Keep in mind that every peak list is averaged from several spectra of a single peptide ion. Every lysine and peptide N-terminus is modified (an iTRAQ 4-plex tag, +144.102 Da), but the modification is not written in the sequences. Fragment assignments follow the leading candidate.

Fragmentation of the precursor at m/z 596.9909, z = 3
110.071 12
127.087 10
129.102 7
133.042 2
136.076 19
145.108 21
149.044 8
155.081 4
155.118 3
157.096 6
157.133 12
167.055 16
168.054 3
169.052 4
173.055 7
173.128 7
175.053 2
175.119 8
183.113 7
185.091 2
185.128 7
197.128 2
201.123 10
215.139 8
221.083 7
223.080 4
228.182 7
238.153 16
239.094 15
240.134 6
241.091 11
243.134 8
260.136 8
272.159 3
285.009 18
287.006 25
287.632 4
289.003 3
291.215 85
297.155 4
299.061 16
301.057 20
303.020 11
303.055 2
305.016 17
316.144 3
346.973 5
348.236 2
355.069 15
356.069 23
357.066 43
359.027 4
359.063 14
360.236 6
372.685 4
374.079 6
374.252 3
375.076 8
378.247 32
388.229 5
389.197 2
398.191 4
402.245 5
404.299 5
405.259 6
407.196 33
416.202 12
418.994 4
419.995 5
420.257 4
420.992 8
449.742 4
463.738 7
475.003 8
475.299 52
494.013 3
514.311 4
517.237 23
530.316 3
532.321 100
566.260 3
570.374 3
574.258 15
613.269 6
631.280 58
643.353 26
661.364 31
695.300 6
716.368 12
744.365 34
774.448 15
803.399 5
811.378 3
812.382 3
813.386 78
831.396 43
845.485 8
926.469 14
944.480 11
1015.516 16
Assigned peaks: [(291.215, "y1 +K"), (378.247, "y2 +S"), (475.299, "y3 +P"), (238.153, "y3++"), (532.321, "y4 +G"), (661.364, "y5 +E"), (774.448, "y6 +I"), (845.485, "y7 +A"), (260.136, "b1 +D"), (517.237, "b4 +AGE"), (574.258, "b5 +G"), (631.280, "b6 +G"), (744.365, "b7 +L"), (831.396, "b8 +S"), (944.480, "b9 +L"), (1015.516, "b10 +A"), (360.236, "y2-H2O"), (514.311, "y4-H2O"), (643.353, "y5-H2O"), (613.269, "b6-H2O"), (813.386, "b8-H2O"), (926.469, "b9-H2O"), (716.368, "a7"), (803.399, "a8"), (127.087, "internal GP-CO"), (155.081, "internal GP"), (157.096, "internal PS-CO"), (157.133, "internal LA-CO"), (173.128, "internal LS-CO"), (183.113, "internal LS-H2O"), (185.091, "internal PS"), (185.128, "internal LA"), (201.123, "internal LS"), (215.139, "internal IE-CO"), (243.134, "internal IE"), (272.159, "internal SLA"), (145.108, "tag ion")]
Best candidate: DAGEGGLSLAIEGPSK - near certain
Elemental formula: C71[13C]6H129N19[15N]2O27
Monoisotopic mass: 1787.9509 Da
Share of listed intensity explained: 60%
Cleavages seen: 13 of 15

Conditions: The sample was taken from Plasmodium falciparum. For these spectra the fragmentation method was HCD.